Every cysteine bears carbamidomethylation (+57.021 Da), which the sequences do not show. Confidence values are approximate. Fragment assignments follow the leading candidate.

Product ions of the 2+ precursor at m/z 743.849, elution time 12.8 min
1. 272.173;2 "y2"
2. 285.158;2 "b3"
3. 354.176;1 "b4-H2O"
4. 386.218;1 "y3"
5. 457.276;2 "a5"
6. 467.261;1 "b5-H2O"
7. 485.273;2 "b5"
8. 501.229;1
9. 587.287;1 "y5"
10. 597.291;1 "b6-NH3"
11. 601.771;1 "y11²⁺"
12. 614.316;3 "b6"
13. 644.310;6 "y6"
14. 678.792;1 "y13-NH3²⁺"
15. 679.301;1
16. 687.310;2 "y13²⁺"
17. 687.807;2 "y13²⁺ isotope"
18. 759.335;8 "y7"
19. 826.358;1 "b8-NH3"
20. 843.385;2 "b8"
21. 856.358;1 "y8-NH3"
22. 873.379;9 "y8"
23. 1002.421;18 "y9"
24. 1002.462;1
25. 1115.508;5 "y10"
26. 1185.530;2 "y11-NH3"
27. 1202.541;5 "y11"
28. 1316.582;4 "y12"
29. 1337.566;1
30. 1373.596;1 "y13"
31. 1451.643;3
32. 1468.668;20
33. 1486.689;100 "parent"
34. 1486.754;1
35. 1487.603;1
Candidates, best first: {"IGNSLENDGNSNPR": "99%"}
Modifications: none
Molecular formula: C58H95N21O25
Cleavages seen: 11 of 13
Neutral mass: 1485.683 Da

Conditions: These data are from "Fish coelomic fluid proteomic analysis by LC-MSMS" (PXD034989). The sample: organism: Oncorhynchus mykiss. Digestion protease: trypsin. Acquisition was done on timsTOF Pro.